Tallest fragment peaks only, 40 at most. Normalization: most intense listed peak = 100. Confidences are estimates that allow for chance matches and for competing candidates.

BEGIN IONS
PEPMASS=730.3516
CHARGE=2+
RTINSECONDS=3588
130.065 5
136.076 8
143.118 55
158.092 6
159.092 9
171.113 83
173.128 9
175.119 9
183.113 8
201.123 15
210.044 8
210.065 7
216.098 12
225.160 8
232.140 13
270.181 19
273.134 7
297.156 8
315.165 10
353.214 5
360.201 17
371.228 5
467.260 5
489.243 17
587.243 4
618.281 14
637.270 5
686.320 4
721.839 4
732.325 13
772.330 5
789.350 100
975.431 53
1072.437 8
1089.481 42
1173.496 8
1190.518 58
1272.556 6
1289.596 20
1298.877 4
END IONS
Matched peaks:
ion	m/z
y1 +R	175.12
y2 +G	232.14
y3 +Q	360.20
y4 +E	489.24
y5 +E	618.28
y6 +N	732.33
y7 +G	789.35
y8 +W	975.43
y9 +N	1089.48
y10 +T	1190.52
y11 +V	1289.60
b2 +AV	171.11
b3 +V	270.18
b4 +T	371.23
y1-NH3	158.09
y7-NH3	772.33
y9-NH3	1072.44
y10-NH3	1173.50
y10-NH3++	587.24
y11-NH3	1272.56
y12-NH3++	686.32
b4-H2O	353.21
b5-H2O	467.26
a2	143.12
precursor-NH3++	721.84
int(VT-CO)	173.13
int(VT-H2O)	183.11
int(VT)	201.12
int(TN)	216.10
int(VTN-H2O)	297.16
int(VTN)	315.17
imm. W	159.09
Sequence: AVVTNWGNEEQGR - almost certain, 99%
Calculated monoisotopic mass: 1458.6852 Da | Precursor error: +2.4 ppm | Bonds covered: 11 of 12 | Source protein: Small ribosomal subunit protein eS12 (rps-12, P49196) | Protein positions: 117-129 | Species: Caenorhabditis elegans | Measured neutral mass: 1458.689 Da | Residues whose order the peaks leave open: A1-V2

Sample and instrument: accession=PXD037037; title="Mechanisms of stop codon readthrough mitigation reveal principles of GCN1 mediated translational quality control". Organisms in this study: Caenorhabditis elegans and Homo sapiens. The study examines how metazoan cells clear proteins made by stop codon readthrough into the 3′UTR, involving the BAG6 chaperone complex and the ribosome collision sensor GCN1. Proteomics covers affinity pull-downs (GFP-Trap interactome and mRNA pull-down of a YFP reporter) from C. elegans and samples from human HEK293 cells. The proteins had been digested by trypsin. Which instrument and fragmentation? Q Exactive HF and HCD.